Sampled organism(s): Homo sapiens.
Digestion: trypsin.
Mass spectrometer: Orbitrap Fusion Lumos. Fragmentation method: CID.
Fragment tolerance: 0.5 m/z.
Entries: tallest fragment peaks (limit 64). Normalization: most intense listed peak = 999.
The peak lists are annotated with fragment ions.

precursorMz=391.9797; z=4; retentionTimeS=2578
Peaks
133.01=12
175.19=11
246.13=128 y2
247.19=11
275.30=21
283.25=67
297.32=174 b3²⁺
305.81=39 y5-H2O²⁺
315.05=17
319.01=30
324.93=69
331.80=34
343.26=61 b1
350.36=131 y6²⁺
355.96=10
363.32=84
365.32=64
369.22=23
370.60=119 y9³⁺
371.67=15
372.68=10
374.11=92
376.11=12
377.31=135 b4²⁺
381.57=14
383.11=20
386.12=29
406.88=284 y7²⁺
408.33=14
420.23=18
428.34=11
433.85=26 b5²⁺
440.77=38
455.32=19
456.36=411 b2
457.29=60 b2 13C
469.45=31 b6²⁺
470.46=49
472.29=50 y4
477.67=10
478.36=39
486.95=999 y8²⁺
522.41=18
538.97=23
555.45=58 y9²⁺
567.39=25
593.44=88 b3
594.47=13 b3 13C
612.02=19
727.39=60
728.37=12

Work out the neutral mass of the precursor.
Mass (neutral) 1563.890 Da, computed as (m/z − 1.00728) × 4.

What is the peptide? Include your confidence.
(+229.16)-ILHC(+57.02)LARPEAR
Est. probability: 99%